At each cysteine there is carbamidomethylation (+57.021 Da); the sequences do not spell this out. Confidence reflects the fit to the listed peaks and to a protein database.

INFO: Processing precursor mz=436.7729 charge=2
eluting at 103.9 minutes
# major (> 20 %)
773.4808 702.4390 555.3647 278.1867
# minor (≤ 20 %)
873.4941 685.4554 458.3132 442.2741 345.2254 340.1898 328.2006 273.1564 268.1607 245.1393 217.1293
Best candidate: VAFPLGLR
Certainty: 99%
PTMs: none | Monoisotopic mass: 871.5280 Da | Backbone bonds with an ion: 5 of 7 | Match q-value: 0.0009 | Taxon: Xenopus laevis | Neutral mass: 871.531 Da | Stretches of unproven order: G6-R8
Peak annotations:
y5+: 555.3647
y6+: 702.4390
y5++: 278.1867
y7+: 773.4808
y4+: 458.3132
y3+: 345.2254
y3-NH3+: 328.2006

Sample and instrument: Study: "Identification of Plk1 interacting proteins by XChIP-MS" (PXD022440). Organism: Xenopus laevis. Formaldehyde cross-linked nuclei, sonication, immunoprecipitation with anti-Plk1 or pre-immune serum on protein A Sepharose, short SDS-PAGE, in-gel trypsin digestion; nanoRSLC C18 75 cm, 180 min gradient, TripleTOF 4600, DDA top 20 CID. Sample conditions: material: chromatin immunoprecipitate from sperm nuclei replicated in egg extract; extract: formaldehyde cross-linked chromatin immunoprecipitation, in-gel tryptic digest. Cleavage enzyme: trypsin. Run on TripleTOF 4600.